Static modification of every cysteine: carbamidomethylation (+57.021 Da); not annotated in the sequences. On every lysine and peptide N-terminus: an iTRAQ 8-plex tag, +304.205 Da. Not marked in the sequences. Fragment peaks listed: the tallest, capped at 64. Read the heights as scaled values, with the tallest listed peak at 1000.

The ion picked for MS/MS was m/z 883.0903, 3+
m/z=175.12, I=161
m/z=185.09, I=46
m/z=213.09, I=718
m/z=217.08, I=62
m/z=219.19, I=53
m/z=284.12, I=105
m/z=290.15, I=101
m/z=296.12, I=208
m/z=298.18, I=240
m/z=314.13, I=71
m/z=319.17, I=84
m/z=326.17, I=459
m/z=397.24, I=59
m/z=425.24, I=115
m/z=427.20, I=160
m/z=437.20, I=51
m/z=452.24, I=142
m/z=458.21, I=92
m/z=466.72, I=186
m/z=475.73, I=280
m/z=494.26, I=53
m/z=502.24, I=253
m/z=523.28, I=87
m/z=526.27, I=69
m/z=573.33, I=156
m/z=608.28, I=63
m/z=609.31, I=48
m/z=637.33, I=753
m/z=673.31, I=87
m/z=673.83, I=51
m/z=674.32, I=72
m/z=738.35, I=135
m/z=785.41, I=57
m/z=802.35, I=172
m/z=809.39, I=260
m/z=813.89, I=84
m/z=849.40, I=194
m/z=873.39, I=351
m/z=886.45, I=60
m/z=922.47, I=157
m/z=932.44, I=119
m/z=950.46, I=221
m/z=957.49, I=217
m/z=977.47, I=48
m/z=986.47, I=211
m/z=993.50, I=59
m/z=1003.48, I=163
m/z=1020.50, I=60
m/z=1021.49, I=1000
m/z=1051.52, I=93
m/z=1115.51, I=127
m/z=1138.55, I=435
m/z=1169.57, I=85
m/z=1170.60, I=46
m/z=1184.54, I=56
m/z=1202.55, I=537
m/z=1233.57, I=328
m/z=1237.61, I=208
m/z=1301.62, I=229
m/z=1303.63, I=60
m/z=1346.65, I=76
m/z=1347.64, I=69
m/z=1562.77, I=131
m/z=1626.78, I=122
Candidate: M[Oxidation]ANPDTAPDIVSELAEM[Oxidation]VHDR
Certainty: very strong
Monoisotopic mass: 2646.2572 Da | Matched intensity: 84% | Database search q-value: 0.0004 | From protein: Beta-adaptin appendage C-terminal subdomain domain-containing protein (AP4beta, B7G374) | Protein's organism: Phaeodactylum tricornutum
Explained peaks:
m/z=175.12, I=161 = y1
m/z=185.09, I=46 = internal-PD-CO
m/z=213.09, I=718 = internal-PD
m/z=217.08, I=62 = internal-DT
m/z=219.19, I=53 = ?
m/z=284.12, I=105 = internal-APD
m/z=290.15, I=101 = y2
m/z=296.12, I=208 = internal-PDT-H2O
m/z=298.18, I=240 = ?
m/z=314.13, I=71 = internal-PDT
m/z=319.17, I=84 = ?
m/z=326.17, I=459 = internal-PDI
m/z=397.24, I=59 = ?
m/z=425.24, I=115 = internal-PDIV
m/z=427.20, I=160 = y3
m/z=437.20, I=51 = y7(2+)
m/z=452.24, I=142 = b1
m/z=458.21, I=92 = ?
m/z=466.72, I=186 = ?
m/z=475.73, I=280 = ?
m/z=494.26, I=53 = ?
m/z=502.24, I=253 = ?
m/z=523.28, I=87 = b2
m/z=526.27, I=69 = y4
m/z=573.33, I=156 = b3-CH4SO
m/z=608.28, I=63 = ?
m/z=609.31, I=48 = y5-CH4SO
m/z=637.33, I=753 = b3
m/z=673.31, I=87 = y5
m/z=673.83, I=51 = ?
m/z=674.32, I=72 = ?
m/z=738.35, I=135 = y6-CH4SO
m/z=785.41, I=57 = b5-CH4SO
m/z=802.35, I=172 = y6
m/z=809.39, I=260 = y7-CH4SO
m/z=813.89, I=84 = y14(2+)
m/z=849.40, I=194 = b5
m/z=873.39, I=351 = y7
m/z=886.45, I=60 = b6-CH4SO
m/z=922.47, I=157 = y8-CH4SO
m/z=932.44, I=119 = b6-H2O
m/z=950.46, I=221 = b6
m/z=957.49, I=217 = b7-CH4SO
m/z=977.47, I=48 = ?
m/z=986.47, I=211 = y8
m/z=993.50, I=59 = a7
m/z=1003.48, I=163 = b7-H2O
m/z=1020.50, I=60 = ?
m/z=1021.49, I=1000 = b7
m/z=1051.52, I=93 = y9-CH4SO
m/z=1115.51, I=127 = y9
m/z=1138.55, I=435 = y10-CH4SO
m/z=1169.57, I=85 = b9-CH4SO
m/z=1170.60, I=46 = ?
m/z=1184.54, I=56 = y10-H2O
m/z=1202.55, I=537 = y10
m/z=1233.57, I=328 = b9
m/z=1237.61, I=208 = y11-CH4SO
m/z=1301.62, I=229 = y11
m/z=1303.63, I=60 = ?
m/z=1346.65, I=76 = b10
m/z=1347.64, I=69 = ?
m/z=1562.77, I=131 = y14-CH4SO
m/z=1626.78, I=122 = y14

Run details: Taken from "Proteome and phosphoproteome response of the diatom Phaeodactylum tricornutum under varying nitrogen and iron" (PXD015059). Sample species: Phaeodactylum tricornutum. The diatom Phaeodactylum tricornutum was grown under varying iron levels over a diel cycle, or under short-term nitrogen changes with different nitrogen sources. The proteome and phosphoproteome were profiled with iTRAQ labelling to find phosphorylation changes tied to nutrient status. Protease used: trypsin. Instrument of acquisition: LTQ Orbitrap Velos.